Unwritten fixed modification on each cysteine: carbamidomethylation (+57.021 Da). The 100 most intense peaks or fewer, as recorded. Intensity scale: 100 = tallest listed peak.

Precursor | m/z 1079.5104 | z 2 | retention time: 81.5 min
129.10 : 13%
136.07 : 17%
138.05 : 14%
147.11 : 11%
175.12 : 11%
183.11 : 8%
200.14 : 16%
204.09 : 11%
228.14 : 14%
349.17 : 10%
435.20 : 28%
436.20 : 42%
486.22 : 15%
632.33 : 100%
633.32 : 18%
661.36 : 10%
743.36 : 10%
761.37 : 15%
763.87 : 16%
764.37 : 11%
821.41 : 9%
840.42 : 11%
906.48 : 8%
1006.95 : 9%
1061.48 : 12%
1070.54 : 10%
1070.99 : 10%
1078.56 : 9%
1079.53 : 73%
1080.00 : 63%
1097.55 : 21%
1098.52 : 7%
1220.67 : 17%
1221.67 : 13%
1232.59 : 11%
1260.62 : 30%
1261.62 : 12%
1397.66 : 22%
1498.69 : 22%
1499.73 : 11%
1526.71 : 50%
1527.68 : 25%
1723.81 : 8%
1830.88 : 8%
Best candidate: RYDLLCLYYHEPVSSDK (99%)
Modifications: only the fixed ones | Elemental formula: C97H144N24O30S | Monoisotopic mass: 2157.0201 Da | Backbone bonds with an ion: 10 of 16 | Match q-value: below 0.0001 | Source protein: Calsequestrin-2 (Casq2, P51868) | Location: 48-64 | Organism: Rattus norvegicus | Precursor neutral mass: 2157.006 Da
Fragment ions: 632.33 = y6, 1526.71 = b11, 436.20 = y4, 1260.62 = b9, 435.20 = b3, 1397.66 = b10, 1097.55 = b8, 136.07 = immonium Y, 763.87 = b11++, 761.37 = y7, 486.22 = PVSSD internal, 129.10 = y1-H2O, 1061.48 = y9, 1261.62 = b9 isotope, 147.11 = y1, 764.37 = b11++ isotope, 349.17 = y3, 743.36 = y7-H2O, 1070.99 = prec-NH3++, 661.36 = b5, 821.41 = b6, 1723.81 = y14

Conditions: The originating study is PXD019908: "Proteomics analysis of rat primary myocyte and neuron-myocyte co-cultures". The biological source of the sample is Rattus norvegicus. The study asks how sympathetic neurons affect cardiomyocyte network dynamics and conduction, using neonatal rat cardiomyocyte monocultures and sympathetic stellate neuron–cardiomyocyte co-cultures. Label-free proteomics compared co-cultures with myocyte monocultures. Only the co-culture runs are in this set. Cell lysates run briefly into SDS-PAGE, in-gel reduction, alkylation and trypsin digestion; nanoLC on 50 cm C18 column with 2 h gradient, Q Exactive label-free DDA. Peptides were generated by digestion with trypsin. The mass spectrometer was Q Exactive.